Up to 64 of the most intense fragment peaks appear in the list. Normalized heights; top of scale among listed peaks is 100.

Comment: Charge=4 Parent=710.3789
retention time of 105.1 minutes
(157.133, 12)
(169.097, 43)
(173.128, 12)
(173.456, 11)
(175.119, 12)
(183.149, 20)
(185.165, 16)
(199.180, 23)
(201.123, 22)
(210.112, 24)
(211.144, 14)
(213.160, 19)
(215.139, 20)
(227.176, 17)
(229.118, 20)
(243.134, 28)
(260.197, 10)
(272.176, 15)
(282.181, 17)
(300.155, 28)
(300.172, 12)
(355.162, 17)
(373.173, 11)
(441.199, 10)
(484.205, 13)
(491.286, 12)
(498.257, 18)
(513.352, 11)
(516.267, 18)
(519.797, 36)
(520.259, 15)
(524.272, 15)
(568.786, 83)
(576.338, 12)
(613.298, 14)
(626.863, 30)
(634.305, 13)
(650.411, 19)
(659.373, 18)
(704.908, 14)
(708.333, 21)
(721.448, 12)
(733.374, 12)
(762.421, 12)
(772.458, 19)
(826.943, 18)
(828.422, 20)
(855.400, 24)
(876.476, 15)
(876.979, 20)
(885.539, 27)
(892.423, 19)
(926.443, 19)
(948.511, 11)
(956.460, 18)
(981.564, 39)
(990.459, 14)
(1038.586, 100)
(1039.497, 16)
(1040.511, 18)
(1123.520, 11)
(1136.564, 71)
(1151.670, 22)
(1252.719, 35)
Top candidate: IESSVIEESIVEN(deam)GVTIGPYAHLRPK
Estimated confidence: 99%
Close rivals: -
Mods: deamidation on N13 | Molecular formula: C126H204N32O42 | Theoretical neutral mass: 2837.4811 Da | Precursor error: +1.9 ppm | Bonds covered: 13 of 25 | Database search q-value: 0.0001 | Residues whose order the peaks leave open: I1-E2, S3-V5, I6-I10, G14-V15, P19-Y20, L23-K26
Assigned peaks: 215.139: a2+, 243.134: b2+, 373.173: internal-N(deam)GVT, 491.286: y8++, 498.257: b5-H2O+, 513.352: y4+, 516.267: b5+, 519.797: y9++, 576.338: y10++, 626.863: y11++, 650.411: y5+, 704.908: y13++, 721.448: y6+, 762.421: y14++, 826.943: y15++, 876.476: y16++, 876.979: y16++ M+1, 956.460: b9-H2O+, 981.564: y8+, 1038.586: y9+, 1151.670: y10+, 1252.719: y11+

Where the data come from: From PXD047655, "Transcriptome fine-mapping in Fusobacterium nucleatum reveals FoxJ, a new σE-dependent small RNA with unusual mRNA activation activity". Sample: Fusobacterium nucleatum subsp. nucleatum ATCC 23726. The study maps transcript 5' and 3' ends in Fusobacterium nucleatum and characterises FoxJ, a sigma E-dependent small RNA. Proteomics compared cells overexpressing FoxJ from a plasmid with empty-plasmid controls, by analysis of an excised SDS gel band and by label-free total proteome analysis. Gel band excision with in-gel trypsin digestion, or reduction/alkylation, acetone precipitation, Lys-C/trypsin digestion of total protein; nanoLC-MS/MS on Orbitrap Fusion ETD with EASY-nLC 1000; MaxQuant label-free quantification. Conditions of this sample: strain: ATCC 23726; material: cells; genome: NZ_CP028109.1. Protein cleavage by trypsin. MS/MS on Orbitrap Fusion, fragmentation by HCD.